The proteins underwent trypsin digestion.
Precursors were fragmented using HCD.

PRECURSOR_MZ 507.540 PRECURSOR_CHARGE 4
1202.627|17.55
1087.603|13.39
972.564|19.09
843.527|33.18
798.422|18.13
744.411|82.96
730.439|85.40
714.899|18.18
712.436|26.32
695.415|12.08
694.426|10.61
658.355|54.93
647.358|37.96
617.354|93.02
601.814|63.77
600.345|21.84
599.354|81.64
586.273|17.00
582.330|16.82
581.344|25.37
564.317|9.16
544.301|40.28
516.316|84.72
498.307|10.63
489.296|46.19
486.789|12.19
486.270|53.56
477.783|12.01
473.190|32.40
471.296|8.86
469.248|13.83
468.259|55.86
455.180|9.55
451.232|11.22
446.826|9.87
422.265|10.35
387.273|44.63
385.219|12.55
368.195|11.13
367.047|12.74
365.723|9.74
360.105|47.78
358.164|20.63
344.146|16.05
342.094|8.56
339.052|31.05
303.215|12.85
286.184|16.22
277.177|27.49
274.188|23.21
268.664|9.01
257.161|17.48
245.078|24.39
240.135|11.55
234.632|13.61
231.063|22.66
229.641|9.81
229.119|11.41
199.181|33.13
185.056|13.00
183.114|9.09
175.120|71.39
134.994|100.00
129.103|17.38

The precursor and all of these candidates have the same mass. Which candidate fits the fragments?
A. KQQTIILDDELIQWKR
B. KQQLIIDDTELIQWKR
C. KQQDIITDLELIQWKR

Final answer: A, KQQTIILDDELIQWKR. b and y ions that find a matching peak: 21 for A, 13 for B and 12 for C.

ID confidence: firm
Annotation: 175.120 = y1 | 229.119 = int(LD) | 231.063 = int(DD) | 234.632 = b4-H2O++ | 240.135 = b2-NH3 | 245.078 = int(DE) | 257.161 = b2 | 303.215 = y2 | 342.094 = int(DDE-H2O) | 344.146 = int(LDD) | 358.164 = int(DEL) | 360.105 = int(DDE) | 365.723 = y5++ | 368.195 = b3-NH3 | 385.219 = b3 | 422.265 = y6++ | 468.259 = b4-H2O | 473.190 = int(LDDE) | 477.783 = y7-H2O++ | 486.270 = b4 | 486.789 = y7++ | 489.296 = y3 | 544.301 = y8++ | 581.344 = b5-H2O | 582.330 = b5-NH3 | 599.354 = b5 | 601.814 = y9++ | 617.354 = y4 | 658.355 = y10++ | 694.426 = b6-H2O | 695.415 = b6-NH3 | 712.436 = b6 | 714.899 = y11++ | 730.439 = y5 | 843.527 = y6 | 972.564 = y7 | 1087.603 = y8 | 1202.627 = y9